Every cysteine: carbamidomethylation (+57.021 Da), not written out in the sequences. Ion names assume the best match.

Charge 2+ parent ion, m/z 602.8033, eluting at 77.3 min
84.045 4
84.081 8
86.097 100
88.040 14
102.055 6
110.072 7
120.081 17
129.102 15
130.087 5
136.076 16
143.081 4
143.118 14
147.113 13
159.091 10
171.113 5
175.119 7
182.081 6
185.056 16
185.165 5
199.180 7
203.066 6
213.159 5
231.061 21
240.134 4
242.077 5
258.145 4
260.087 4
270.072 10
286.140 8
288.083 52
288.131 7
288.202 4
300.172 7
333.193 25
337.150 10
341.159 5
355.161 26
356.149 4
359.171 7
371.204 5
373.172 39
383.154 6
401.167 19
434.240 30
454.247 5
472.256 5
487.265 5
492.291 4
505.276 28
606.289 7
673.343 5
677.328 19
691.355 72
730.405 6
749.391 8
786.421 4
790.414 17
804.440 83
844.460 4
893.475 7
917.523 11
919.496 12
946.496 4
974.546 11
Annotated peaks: y1+ +K (147.113), y2+ +W (333.193), y3+ +T (434.240), y4+ +A (505.276), y5+ +W (691.355), y6+ +I (804.440), y7+ +I (917.523), y8+ +G (974.546), b2+ +DN[Deamidated] (231.061), b3+ +G (288.083), b4+ +I (401.167), y1-H2O+ (129.102), y1-NH3+ (130.087), y4-H2O+ (487.265), y5-H2O+ (673.343), b3-H2O+ (270.072), b4-H2O+ (383.154), a1+ (88.040), a2+ (203.066), a3+ (260.087), a4+ (373.172), internal GI-CO (143.118), internal GI (171.113), internal N[Deamidated]GI (286.140), internal IW (300.172), internal WAT-H2O (341.159), internal WAT (359.171), internal IWAT (472.256), immonium K-NH3 (84.081), immonium L/I (86.097), immonium W (159.091)
Ranking:
  DN[Deamidated]GIIWATWK - 99%
Molecular formula: C57H81N13O16 | Precursor mass error: -0.3 ppm | Share of listed intensity explained: 71% | Bond coverage: 8 of 9 | Organism: Homo sapiens | Neutral mass: 1203.592 Da | Order not fixed by the main ion series: D1-N2

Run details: The sample derives from Homo sapiens. Sample conditions: material: lung tissue; clinical group: adjacent non-malignant lung tissue; method: nanoLC-MS/MS, Q Exactive Plus, data-dependent, label-free. Fragmentation = HCD.